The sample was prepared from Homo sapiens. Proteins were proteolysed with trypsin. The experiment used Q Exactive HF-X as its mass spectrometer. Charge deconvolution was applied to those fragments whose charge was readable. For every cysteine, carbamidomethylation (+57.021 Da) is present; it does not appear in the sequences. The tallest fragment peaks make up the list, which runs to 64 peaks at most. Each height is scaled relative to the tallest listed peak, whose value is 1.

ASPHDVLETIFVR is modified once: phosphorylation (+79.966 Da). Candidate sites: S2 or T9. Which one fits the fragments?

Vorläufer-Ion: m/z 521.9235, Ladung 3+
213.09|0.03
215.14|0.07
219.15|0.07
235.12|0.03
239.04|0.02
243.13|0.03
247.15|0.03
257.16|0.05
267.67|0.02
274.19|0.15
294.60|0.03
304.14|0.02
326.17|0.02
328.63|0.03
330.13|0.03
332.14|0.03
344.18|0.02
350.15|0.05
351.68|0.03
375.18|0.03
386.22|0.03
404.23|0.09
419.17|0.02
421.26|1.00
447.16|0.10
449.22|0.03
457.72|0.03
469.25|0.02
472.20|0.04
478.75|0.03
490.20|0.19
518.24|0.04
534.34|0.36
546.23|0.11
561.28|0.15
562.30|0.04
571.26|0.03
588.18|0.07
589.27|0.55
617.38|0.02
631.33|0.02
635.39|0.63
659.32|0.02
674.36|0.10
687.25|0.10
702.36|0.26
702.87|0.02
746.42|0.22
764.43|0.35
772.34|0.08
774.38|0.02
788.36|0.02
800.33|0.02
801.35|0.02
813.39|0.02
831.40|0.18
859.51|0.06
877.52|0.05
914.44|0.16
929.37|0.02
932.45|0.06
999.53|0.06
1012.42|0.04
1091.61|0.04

The ions y5 at 635.39, b6 at 687.25 and y6 at 764.43 fit S2 and not T9. Localized to S2: AS(+79.97)PHDVLETIFVR.

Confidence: 99%
Marked peaks: 274.19 = y2 | 421.26 = y3 | 534.34 = y4 | 267.67 = y4^2 | 635.39 = y5 | 764.43 = y6 | 877.52 = y7 | 1091.61 = y9 | 239.04 = b2 | 588.18 = b5 | 294.60 = b5^2 | 687.25 = b6 | 800.33 = b7 | 929.37 = b8 | 257.16 = y2-17 | 404.23 = y3-17 | 617.38 = y5-18 | 746.42 = y6-18 | 859.51 = y7-18 | 375.18 = b4-98 | 490.20 = b5-98 | 589.27 = b6-98 | 702.36 = b7-98 | 351.68 = b7-98^2 | 831.40 = b8-98 | 932.45 = b9-98 | 1012.42 = b9-18 | 772.34 = a7 | 215.14 = int. TI | 219.15 = int. FV-28 | 235.12 = int. PH | 243.13 = int. LE | 247.15 = int. FV | 326.17 = int. LET-18 | 344.18 = int. LET | 350.15 = int. PHD | 449.22 = int. PHDV | 562.30 = int. PHDVL